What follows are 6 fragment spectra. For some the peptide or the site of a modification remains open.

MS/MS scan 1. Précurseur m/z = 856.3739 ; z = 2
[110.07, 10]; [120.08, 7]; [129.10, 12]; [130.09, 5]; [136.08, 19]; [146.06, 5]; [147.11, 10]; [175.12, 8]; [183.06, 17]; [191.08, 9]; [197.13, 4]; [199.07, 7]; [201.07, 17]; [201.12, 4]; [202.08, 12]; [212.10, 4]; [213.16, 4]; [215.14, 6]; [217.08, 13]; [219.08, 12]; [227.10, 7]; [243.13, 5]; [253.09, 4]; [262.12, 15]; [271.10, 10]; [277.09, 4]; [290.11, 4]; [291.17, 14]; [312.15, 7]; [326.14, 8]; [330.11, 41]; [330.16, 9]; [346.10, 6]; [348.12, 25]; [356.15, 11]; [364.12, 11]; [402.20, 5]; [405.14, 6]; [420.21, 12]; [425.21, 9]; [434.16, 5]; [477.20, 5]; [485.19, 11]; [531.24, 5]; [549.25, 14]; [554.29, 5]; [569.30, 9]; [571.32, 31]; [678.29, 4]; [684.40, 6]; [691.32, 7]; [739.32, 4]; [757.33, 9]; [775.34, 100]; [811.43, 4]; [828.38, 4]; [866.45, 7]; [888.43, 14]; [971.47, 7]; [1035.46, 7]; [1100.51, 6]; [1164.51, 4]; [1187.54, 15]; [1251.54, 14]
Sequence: MSELSEM[Oxidation]IPEEEGSK
Conf.: very strong
Formula: C69H114N16O30S2
Calculated mass: 1710.7328 Da
Matched intensity: 67%
Measured neutral mass: 1710.733 Da
Peptide ends: one end was not made by the enzyme
Peak labels:
[110.07, 10] <unknown>; [120.08, 7] <unknown>; [129.10, 12] <y1-18>; [130.09, 5] <y1-17>; [136.08, 19] <unknown>; [146.06, 5] <unknown>; [147.11, 10] <y1>; [175.12, 8] <unknown>; [183.06, 17] <unknown>; [191.08, 9] <a2>; [197.13, 4] <unknown>; [199.07, 7] <int(SE-18)>; [201.07, 17] <b2-18>; [201.12, 4] <int(LS)>; [202.08, 12] <unknown>; [212.10, 4] <unknown>; [213.16, 4] <unknown>; [215.14, 6] <int(EL-28)>; [217.08, 13] <int(SE)>; [219.08, 12] <b2>; [227.10, 7] <int(PE)>; [243.13, 5] <int(EL)>; [253.09, 4] <unknown>; [262.12, 15] <unknown>; [271.10, 10] <unknown>; [277.09, 4] <int(EM[Oxidation])>; [290.11, 4] <unknown>; [291.17, 14] <y3>; [312.15, 7] <int(SEL-18)>; [326.14, 8] <unknown>; [330.11, 41] <b3-18>; [330.16, 9] <int(SEL)>; [346.10, 6] <int(SEM[Oxidation]-18)>; [348.12, 25] <b3>; [356.15, 11] <int(PEE)>; [364.12, 11] <int(SEM[Oxidation])>; [402.20, 5] <y4-18>; [405.14, 6] <unknown>; [420.21, 12] <y4>; [425.21, 9] <unknown>; [434.16, 5] <unknown>; [477.20, 5] <int(LSEM[Oxidation])>; [485.19, 11] <int(PEEE)>; [531.24, 5] <y5-18>; [549.25, 14] <y5>; [554.29, 5] <unknown>; [569.30, 9] <unknown>; [571.32, 31] <unknown>; [678.29, 4] <y6>; [684.40, 6] <unknown>; [691.32, 7] <unknown>; [739.32, 4] <unknown>; [757.33, 9] <y7-18>; [775.34, 100] <y7>; [811.43, 4] <unknown>; [828.38, 4] <unknown>; [866.45, 7] <unknown>; [888.43, 14] <y8>; [971.47, 7] <y9-64>; [1035.46, 7] <y9>; [1100.51, 6] <y10-64>; [1164.51, 4] <y10>; [1187.54, 15] <y11-64>; [1251.54, 14] <y11>

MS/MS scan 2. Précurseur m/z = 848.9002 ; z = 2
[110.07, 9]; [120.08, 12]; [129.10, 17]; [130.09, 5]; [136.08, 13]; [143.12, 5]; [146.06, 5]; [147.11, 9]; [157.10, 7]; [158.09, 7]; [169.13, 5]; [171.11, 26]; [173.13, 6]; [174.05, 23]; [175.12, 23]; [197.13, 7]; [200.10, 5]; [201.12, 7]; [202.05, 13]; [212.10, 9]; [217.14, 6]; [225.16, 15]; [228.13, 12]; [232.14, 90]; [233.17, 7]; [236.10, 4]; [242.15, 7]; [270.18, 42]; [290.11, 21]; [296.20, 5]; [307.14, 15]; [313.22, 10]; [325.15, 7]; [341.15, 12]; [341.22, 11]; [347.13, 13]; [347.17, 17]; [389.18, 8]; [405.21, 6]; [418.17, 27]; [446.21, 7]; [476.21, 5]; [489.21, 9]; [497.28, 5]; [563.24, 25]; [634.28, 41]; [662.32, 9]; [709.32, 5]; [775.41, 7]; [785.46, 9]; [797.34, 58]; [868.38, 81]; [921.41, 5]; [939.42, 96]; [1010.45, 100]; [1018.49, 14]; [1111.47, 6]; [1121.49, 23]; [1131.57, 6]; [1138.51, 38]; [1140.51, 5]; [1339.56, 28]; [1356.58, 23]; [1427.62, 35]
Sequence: LGVAW[Dioxidation]QAAAYASEDGR
Conf.: strong
Formula: C73H109N21O26
Calculated mass: 1695.7853 Da
Matched intensity: 78%
Measured neutral mass: 1695.786 Da
Peak labels:
[110.07, 9] <unknown>; [120.08, 12] <unknown>; [129.10, 17] <int(GV-28)>; [130.09, 5] <unknown>; [136.08, 13] <immonium Y>; [143.12, 5] <a2>; [146.06, 5] <unknown>; [147.11, 9] <unknown>; [157.10, 7] <int(GV)>; [158.09, 7] <y1-17>; [169.13, 5] <unknown>; [171.11, 26] <b2>; [173.13, 6] <unknown>; [174.05, 23] <unknown>; [175.12, 23] <y1>; [197.13, 7] <unknown>; [200.10, 5] <int(QA)>; [201.12, 7] <unknown>; [202.05, 13] <unknown>; [212.10, 9] <unknown>; [217.14, 6] <unknown>; [225.16, 15] <unknown>; [228.13, 12] <int(GVA)>; [232.14, 90] <y2>; [233.17, 7] <unknown>; [236.10, 4] <unknown>; [242.15, 7] <unknown>; [270.18, 42] <b3>; [290.11, 21] <int(AW[Dioxidation])>; [296.20, 5] <unknown>; [307.14, 15] <unknown>; [313.22, 10] <a4>; [325.15, 7] <unknown>; [341.15, 12] <unknown>; [341.22, 11] <b4>; [347.13, 13] <int(W[Dioxidation]Q)>; [347.17, 17] <y3>; [389.18, 8] <int(VAW[Dioxidation])>; [405.21, 6] <unknown>; [418.17, 27] <int(AW[Dioxidation]Q)>; [446.21, 7] <unknown>; [476.21, 5] <y4>; [489.21, 9] <int(AW[Dioxidation]QA)>; [497.28, 5] <unknown>; [563.24, 25] <y5>; [634.28, 41] <y6>; [662.32, 9] <unknown>; [709.32, 5] <unknown>; [775.41, 7] <unknown>; [785.46, 9] <unknown>; [797.34, 58] <y7>; [868.38, 81] <y8>; [921.41, 5] <y9-18>; [939.42, 96] <y9>; [1010.45, 100] <y10>; [1018.49, 14] <unknown>; [1111.47, 6] <unknown>; [1121.49, 23] <y11-17>; [1131.57, 6] <unknown>; [1138.51, 38] <y11>; [1140.51, 5] <unknown>; [1339.56, 28] <y12-17>; [1356.58, 23] <y12>; [1427.62, 35] <y13>

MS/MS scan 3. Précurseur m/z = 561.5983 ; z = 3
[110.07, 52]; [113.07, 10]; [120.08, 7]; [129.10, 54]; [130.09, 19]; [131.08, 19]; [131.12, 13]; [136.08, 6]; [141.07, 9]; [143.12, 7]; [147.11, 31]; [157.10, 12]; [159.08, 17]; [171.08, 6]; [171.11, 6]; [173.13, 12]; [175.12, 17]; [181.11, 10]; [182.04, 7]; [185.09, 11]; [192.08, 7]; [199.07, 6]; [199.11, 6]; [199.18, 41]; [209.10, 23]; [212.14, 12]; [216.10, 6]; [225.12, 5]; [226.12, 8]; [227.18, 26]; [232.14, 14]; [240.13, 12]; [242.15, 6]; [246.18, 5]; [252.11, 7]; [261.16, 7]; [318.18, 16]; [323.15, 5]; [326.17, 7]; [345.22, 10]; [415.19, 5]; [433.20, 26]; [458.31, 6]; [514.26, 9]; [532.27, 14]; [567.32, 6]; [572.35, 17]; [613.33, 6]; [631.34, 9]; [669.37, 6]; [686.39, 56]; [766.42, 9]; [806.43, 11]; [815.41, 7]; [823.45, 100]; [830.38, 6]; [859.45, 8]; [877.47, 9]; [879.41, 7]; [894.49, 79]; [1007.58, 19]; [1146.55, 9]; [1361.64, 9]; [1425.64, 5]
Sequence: GTVDM[Oxidation]QDGHLVVN[Ammonia-loss]GNK
Conf.: moderate
Measured neutral mass: 1681.773 Da
Peak labels:
[110.07, 52] <immonium H>; [113.07, 10] <unknown>; [120.08, 7] <unknown>; [129.10, 54] <y1-18>; [130.09, 19] <y1-17>; [131.08, 19] <y2(2+)>; [131.12, 13] <unknown>; [136.08, 6] <unknown>; [141.07, 9] <b2-18>; [143.12, 7] <unknown>; [147.11, 31] <y1>; [157.10, 12] <unknown>; [159.08, 17] <b2>; [171.08, 6] <unknown>; [171.11, 6] <unknown>; [173.13, 12] <unknown>; [175.12, 17] <unknown>; [181.11, 10] <unknown>; [182.04, 7] <unknown>; [185.09, 11] <unknown>; [192.08, 7] <unknown>; [199.07, 6] <unknown>; [199.11, 6] <unknown>; [199.18, 41] <unknown>; [209.10, 23] <unknown>; [212.14, 12] <unknown>; [216.10, 6] <unknown>; [225.12, 5] <unknown>; [226.12, 8] <unknown>; [227.18, 26] <unknown>; [232.14, 14] <unknown>; [240.13, 12] <b3-18>; [242.15, 6] <unknown>; [246.18, 5] <unknown>; [252.11, 7] <unknown>; [261.16, 7] <y2>; [318.18, 16] <y3>; [323.15, 5] <unknown>; [326.17, 7] <unknown>; [345.22, 10] <unknown>; [415.19, 5] <y4>; [433.20, 26] <unknown>; [458.31, 6] <unknown>; [514.26, 9] <y5>; [532.27, 14] <unknown>; [567.32, 6] <unknown>; [572.35, 17] <unknown>; [613.33, 6] <y6>; [631.34, 9] <unknown>; [669.37, 6] <unknown>; [686.39, 56] <unknown>; [766.42, 9] <unknown>; [806.43, 11] <unknown>; [815.41, 7] <unknown>; [823.45, 100] <unknown>; [830.38, 6] <unknown>; [859.45, 8] <unknown>; [877.47, 9] <unknown>; [879.41, 7] <unknown>; [894.49, 79] <unknown>; [1007.58, 19] <unknown>; [1146.55, 9] <y11-17>; [1361.64, 9] <y13-64>; [1425.64, 5] <y13>

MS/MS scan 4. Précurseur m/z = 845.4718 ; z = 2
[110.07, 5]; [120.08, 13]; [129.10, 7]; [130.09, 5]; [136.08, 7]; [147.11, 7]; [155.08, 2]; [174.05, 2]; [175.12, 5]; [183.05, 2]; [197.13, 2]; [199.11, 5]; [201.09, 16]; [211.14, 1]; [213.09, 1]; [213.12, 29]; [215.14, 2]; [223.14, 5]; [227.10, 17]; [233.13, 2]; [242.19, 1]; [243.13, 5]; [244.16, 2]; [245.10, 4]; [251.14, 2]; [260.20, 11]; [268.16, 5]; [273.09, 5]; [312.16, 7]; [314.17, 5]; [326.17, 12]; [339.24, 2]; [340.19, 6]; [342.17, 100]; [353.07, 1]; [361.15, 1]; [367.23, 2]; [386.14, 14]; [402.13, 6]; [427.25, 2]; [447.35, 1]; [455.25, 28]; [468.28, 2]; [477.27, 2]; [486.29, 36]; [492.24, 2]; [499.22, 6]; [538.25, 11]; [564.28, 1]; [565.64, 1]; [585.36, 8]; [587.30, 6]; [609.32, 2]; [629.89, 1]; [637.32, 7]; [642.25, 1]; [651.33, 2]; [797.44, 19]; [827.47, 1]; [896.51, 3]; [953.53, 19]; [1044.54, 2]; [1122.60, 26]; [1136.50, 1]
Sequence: [Formyl]-LAELIPEVPDVPELK
Conf.: strong
Formula: C78H128N16O25
Calculated mass: 1688.9237 Da
Matched intensity: 74%
Measured neutral mass: 1688.929 Da
Peak labels:
[110.07, 5] <unknown>; [120.08, 13] <unknown>; [129.10, 7] <y1-18>; [130.09, 5] <y1-17>; [136.08, 7] <unknown>; [147.11, 7] <y1>; [155.08, 2] <unknown>; [174.05, 2] <unknown>; [175.12, 5] <unknown>; [183.05, 2] <unknown>; [197.13, 2] <int(VP)>; [199.11, 5] <int(PE-28)>; [201.09, 16] <int(AE)>; [211.14, 1] <int(IP)>; [213.09, 1] <int(PD)>; [213.12, 29] <b2>; [215.14, 2] <int(EL-28)>; [223.14, 5] <unknown>; [227.10, 17] <int(PE)>; [233.13, 2] <unknown>; [242.19, 1] <y2-18>; [243.13, 5] <int(EL)>; [244.16, 2] <unknown>; [245.10, 4] <unknown>; [251.14, 2] <unknown>; [260.20, 11] <y2>; [268.16, 5] <unknown>; [273.09, 5] <unknown>; [312.16, 7] <int(VPD)>; [314.17, 5] <a3>; [326.17, 12] <int(PEV)>; [339.24, 2] <unknown>; [340.19, 6] <int(IPE)>; [342.17, 100] <b3>; [353.07, 1] <unknown>; [361.15, 1] <unknown>; [367.23, 2] <unknown>; [386.14, 14] <unknown>; [402.13, 6] <unknown>; [427.25, 2] <a4>; [447.35, 1] <unknown>; [455.25, 28] <b4>; [468.28, 2] <y4-18>; [477.27, 2] <unknown>; [486.29, 36] <y4>; [492.24, 2] <unknown>; [499.22, 6] <unknown>; [538.25, 11] <int(PEVPD)>; [564.28, 1] <unknown>; [565.64, 1] <unknown>; [585.36, 8] <y5>; [587.30, 6] <unknown>; [609.32, 2] <unknown>; [629.89, 1] <unknown>; [637.32, 7] <int(PEVPDV)>; [642.25, 1] <unknown>; [651.33, 2] <unknown>; [797.44, 19] <y7>; [827.47, 1] <unknown>; [896.51, 3] <y8>; [953.53, 19] <unknown>; [1044.54, 2] <unknown>; [1122.60, 26] <y10>; [1136.50, 1] <unknown>

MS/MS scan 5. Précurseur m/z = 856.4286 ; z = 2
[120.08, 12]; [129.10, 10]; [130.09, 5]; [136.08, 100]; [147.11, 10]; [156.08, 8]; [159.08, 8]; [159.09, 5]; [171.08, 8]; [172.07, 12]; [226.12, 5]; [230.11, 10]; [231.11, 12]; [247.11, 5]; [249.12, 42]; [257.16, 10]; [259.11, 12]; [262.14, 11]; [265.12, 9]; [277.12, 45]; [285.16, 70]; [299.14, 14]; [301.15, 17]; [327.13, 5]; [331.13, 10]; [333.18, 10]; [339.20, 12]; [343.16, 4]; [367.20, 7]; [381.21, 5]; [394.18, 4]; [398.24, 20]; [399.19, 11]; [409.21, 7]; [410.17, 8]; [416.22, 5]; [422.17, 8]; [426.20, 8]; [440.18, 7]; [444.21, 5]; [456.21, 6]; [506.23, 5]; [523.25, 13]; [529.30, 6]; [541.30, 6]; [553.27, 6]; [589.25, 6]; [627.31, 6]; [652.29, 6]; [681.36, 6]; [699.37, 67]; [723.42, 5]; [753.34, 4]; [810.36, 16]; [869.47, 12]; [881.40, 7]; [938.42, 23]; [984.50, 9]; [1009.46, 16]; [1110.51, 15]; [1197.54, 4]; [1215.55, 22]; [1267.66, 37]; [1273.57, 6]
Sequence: NGLLVPSSTTDTELQH
Conf.: weak
Other possibilities: NGLIVPSSTTDTELQH - weak
These differ only by I and L, which have the same mass.
Measured neutral mass: 1710.843 Da
Peak labels for the leading candidate:
[120.08, 12] <unknown>; [129.10, 10] <unknown>; [130.09, 5] <unknown>; [136.08, 100] <unknown>; [147.11, 10] <unknown>; [156.08, 8] <y1>; [159.08, 8] <unknown>; [159.09, 5] <unknown>; [171.08, 8] <unknown>; [172.07, 12] <b2>; [226.12, 5] <unknown>; [230.11, 10] <unknown>; [231.11, 12] <unknown>; [247.11, 5] <unknown>; [249.12, 42] <unknown>; [257.16, 10] <a3>; [259.11, 12] <unknown>; [262.14, 11] <unknown>; [265.12, 9] <unknown>; [277.12, 45] <unknown>; [285.16, 70] <b3>; [299.14, 14] <unknown>; [301.15, 17] <unknown>; [327.13, 5] <unknown>; [331.13, 10] <unknown>; [333.18, 10] <unknown>; [339.20, 12] <unknown>; [343.16, 4] <unknown>; [367.20, 7] <unknown>; [381.21, 5] <b4-17>; [394.18, 4] <unknown>; [398.24, 20] <b4>; [399.19, 11] <unknown>; [409.21, 7] <unknown>; [410.17, 8] <unknown>; [416.22, 5] <unknown>; [422.17, 8] <unknown>; [426.20, 8] <unknown>; [440.18, 7] <unknown>; [444.21, 5] <unknown>; [456.21, 6] <unknown>; [506.23, 5] <unknown>; [523.25, 13] <unknown>; [529.30, 6] <unknown>; [541.30, 6] <unknown>; [553.27, 6] <unknown>; [589.25, 6] <unknown>; [627.31, 6] <y5>; [652.29, 6] <unknown>; [681.36, 6] <unknown>; [699.37, 67] <unknown>; [723.42, 5] <unknown>; [753.34, 4] <unknown>; [810.36, 16] <unknown>; [869.47, 12] <b9>; [881.40, 7] <unknown>; [938.42, 23] <unknown>; [984.50, 9] <unknown>; [1009.46, 16] <unknown>; [1110.51, 15] <unknown>; [1197.54, 4] <y11-18>; [1215.55, 22] <y11>; [1267.66, 37] <unknown>; [1273.57, 6] <unknown>

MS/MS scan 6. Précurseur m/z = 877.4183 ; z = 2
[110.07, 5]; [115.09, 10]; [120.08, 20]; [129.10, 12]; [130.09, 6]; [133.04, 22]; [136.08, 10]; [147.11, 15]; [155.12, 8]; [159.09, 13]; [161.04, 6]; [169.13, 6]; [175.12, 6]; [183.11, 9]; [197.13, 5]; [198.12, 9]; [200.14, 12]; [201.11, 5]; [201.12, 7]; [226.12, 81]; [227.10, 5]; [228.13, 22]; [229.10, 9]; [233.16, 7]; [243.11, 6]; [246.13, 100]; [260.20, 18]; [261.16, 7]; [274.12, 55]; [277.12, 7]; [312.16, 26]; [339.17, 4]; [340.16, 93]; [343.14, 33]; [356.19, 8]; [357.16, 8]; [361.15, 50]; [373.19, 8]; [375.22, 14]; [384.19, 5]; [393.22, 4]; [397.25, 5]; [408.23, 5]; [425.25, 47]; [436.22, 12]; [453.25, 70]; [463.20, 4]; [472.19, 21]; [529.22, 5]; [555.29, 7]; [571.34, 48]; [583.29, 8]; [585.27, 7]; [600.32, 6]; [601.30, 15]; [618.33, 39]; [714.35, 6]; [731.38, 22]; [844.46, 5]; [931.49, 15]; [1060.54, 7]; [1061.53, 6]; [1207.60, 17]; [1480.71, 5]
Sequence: C[Carbamidomethyl]LSWFESIC[Carbamidomethyl]PVDLK
Conf.: very strong
Formula: C79H120N18O23S2
Calculated mass: 1752.8215 Da
Matched intensity: 51%
Measured neutral mass: 1752.822 Da
Peptide ends: one end was not made by the enzyme
Peak labels:
[110.07, 5] <unknown>; [115.09, 10] <unknown>; [120.08, 20] <immonium F>; [129.10, 12] <y1-18>; [130.09, 6] <y1-17>; [133.04, 22] <a1>; [136.08, 10] <unknown>; [147.11, 15] <y1>; [155.12, 8] <unknown>; [159.09, 13] <immonium W>; [161.04, 6] <unknown>; [169.13, 6] <int(PV-28)>; [175.12, 6] <unknown>; [183.11, 9] <int(LS-18)>; [197.13, 5] <int(PV)>; [198.12, 9] <unknown>; [200.14, 12] <unknown>; [201.11, 5] <unknown>; [201.12, 7] <int(LS)>; [226.12, 81] <unknown>; [227.10, 5] <unknown>; [228.13, 22] <unknown>; [229.10, 9] <unknown>; [233.16, 7] <unknown>; [243.11, 6] <unknown>; [246.13, 100] <a2>; [260.20, 18] <y2>; [261.16, 7] <unknown>; [274.12, 55] <b2>; [277.12, 7] <int(FE)>; [312.16, 26] <int(PVD)>; [339.17, 4] <unknown>; [340.16, 93] <unknown>; [343.14, 33] <b3-18>; [356.19, 8] <unknown>; [357.16, 8] <int(C[Carbamidomethyl]PV)>; [361.15, 50] <b3>; [373.19, 8] <unknown>; [375.22, 14] <y3>; [384.19, 5] <unknown>; [393.22, 4] <unknown>; [397.25, 5] <unknown>; [408.23, 5] <unknown>; [425.25, 47] <unknown>; [436.22, 12] <unknown>; [453.25, 70] <unknown>; [463.20, 4] <int(WFE)>; [472.19, 21] <int(C[Carbamidomethyl]PVD)>; [529.22, 5] <b4-18>; [555.29, 7] <unknown>; [571.34, 48] <y5>; [583.29, 8] <unknown>; [585.27, 7] <unknown>; [600.32, 6] <unknown>; [601.30, 15] <unknown>; [618.33, 39] <unknown>; [714.35, 6] <y6-17>; [731.38, 22] <y6>; [844.46, 5] <y7>; [931.49, 15] <y8>; [1060.54, 7] <y9>; [1061.53, 6] <unknown>; [1207.60, 17] <y10>; [1480.71, 5] <y12>

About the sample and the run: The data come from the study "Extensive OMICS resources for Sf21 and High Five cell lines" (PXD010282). The study covers Spodoptera frugiperda and Trichoplusia ni. Cleaved with trypsin. Fragment m/z values are singly charged equivalents where a charge could be assigned, and as recorded otherwise.